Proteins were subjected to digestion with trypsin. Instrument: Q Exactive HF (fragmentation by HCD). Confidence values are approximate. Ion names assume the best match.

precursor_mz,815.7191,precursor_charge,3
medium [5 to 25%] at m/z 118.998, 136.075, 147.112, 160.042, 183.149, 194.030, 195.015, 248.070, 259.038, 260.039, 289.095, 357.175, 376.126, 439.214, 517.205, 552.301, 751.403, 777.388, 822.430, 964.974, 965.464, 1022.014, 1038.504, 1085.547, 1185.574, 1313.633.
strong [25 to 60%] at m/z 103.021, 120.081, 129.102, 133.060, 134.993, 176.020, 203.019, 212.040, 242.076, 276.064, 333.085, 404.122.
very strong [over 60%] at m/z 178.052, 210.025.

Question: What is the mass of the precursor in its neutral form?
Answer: With 1.00728 as the proton mass, (m/z − 1.00728) × 3 = 2444.135 Da.

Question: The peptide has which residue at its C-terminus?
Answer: Lysine, written K.

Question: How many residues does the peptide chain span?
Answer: Its length is 21 residues.

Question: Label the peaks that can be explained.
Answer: 147.112 is y1, 439.214 is y3, 552.301 is y4, 751.403 is y6, 822.430 is y7, 1038.504 is y9, 1185.574 is y10, 1313.633 is y11, 964.974 is y16^2, 1085.547 is y19^2, 276.064 is b2, 333.085 is b3, 404.122 is b4, 517.205 is b5, 129.102 is y1-H2O, 248.070 is a2, 376.126 is a4, 289.095 is C(cam)GA internal, 357.175 is LEN internal, 120.081 is F immonium, 136.075 is Y immonium

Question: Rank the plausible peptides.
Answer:
1. DC(cam)GAILENMKQFSEAAQLYEK	0.99

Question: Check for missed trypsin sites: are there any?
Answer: Cleavage was missed after K10, for a total of 1.